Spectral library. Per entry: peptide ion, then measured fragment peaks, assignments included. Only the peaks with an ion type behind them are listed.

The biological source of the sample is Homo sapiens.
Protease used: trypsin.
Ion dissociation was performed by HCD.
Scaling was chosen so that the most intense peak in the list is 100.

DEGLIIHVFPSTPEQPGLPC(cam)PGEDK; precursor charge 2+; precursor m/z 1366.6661
```text
MZ 110.072 INT 5 <imm H>
MZ 302.099 INT 6 <b3>
MZ 350.221 INT 6 <internal IHV>
MZ 387.190 INT 5 <a4>
MZ 399.152 INT 7 <internal PGED>
MZ 415.182 INT 22 <b4>
MZ 528.268 INT 24 <b5>
MZ 545.257 INT 81 <y5>
MZ 641.355 INT 8 <b6>
MZ 656.238 INT 5 <internal PC(cam)PGED>
MZ 705.287 INT 4 <y6>
MZ 750.414 INT 14 <a7>
MZ 778.409 INT 46 <b7>
MZ 784.328 INT 4 <y7-H2O>
MZ 802.341 INT 100 <y7>
MZ 849.484 INT 7 <a8>
MZ 877.478 INT 61 <b8>
MZ 915.424 INT 13 <y8>
MZ 1024.549 INT 54 <b9>
MZ 1046.496 INT 5 <y19^2+>
MZ 1046.995 INT 8 <y19^2+ iso1>
MZ 1069.500 INT 65 <y10>
MZ 1180.528 INT 5 <y11-NH3>
MZ 1291.662 INT 5 <b12-H2O>
MZ 1309.667 INT 13 <b12>
MZ 1423.650 INT 20 <y13>
MZ 1663.832 INT 21 <b15>
MZ 1708.784 INT 31 <y16>
MZ 1855.850 INT 20 <y17>
MZ 1930.984 INT 17 <b18>
```
Certainty: 99%

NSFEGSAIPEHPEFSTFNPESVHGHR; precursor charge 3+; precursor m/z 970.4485
```text
MZ 110.072 INT 19 <imm H>
MZ 120.081 INT 68 <imm F>
MZ 174.088 INT 22 <a2>
MZ 175.119 INT 29 <y1>
MZ 185.129 INT 4 <internal AI>
MZ 202.082 INT 29 <b2>
MZ 207.113 INT 4 <internal SF-CO>
MZ 227.103 INT 4 <internal PE>
MZ 235.108 INT 5 <internal SF>
MZ 249.124 INT 5 <internal TF>
MZ 277.119 INT 6 <internal FE>
MZ 331.141 INT 16 <b3-H2O>
MZ 334.140 INT 4 <internal FEG>
MZ 349.151 INT 33 <b3>
MZ 364.161 INT 17 <internal PEH>
MZ 369.200 INT 6 <y3>
MZ 459.731 INT 20 <y8^2+>
MZ 478.194 INT 12 <b4>
MZ 489.233 INT 4 <y4-NH3>
MZ 506.259 INT 14 <y4>
MZ 516.752 INT 4 <y9^2+>
MZ 692.354 INT 7 <y6>
MZ 693.288 INT 4 <b7>
MZ 737.324 INT 4 <internal PEHPEF>
MZ 788.363 INT 4 <b8-H2O>
MZ 870.902 INT 14 <y15^2+>
MZ 918.453 INT 41 <y8>
MZ 930.437 INT 5 <y16-H2O^2+>
MZ 939.442 INT 23 <y16^2+>
MZ 1032.495 INT 16 <y9>
MZ 1043.484 INT 8 <y18-H2O^2+>
MZ 1043.975 INT 15 <y18-NH3^2+>
MZ 1052.485 INT 100 <y18^2+>
MZ 1109.026 INT 12 <y19^2+>
MZ 1144.543 INT 7 <y20^2+>
MZ 1145.047 INT 12 <y20^2+ iso1>
MZ 1179.571 INT 7 <y10>
MZ 1188.069 INT 5 <y21^2+>
MZ 1208.070 INT 4 <y22-NH3^2+>
MZ 1208.569 INT 7 <y22-NH3^2+ iso1>
MZ 1216.576 INT 29 <y22^2+>
MZ 1272.589 INT 12 <y23-NH3^2+>
MZ 1280.605 INT 5 <y11>
MZ 1281.092 INT 19 <y23^2+>
MZ 1611.699 INT 4 <b15-H2O>
MZ 1740.817 INT 23 <y15>
```
Certainty: 99%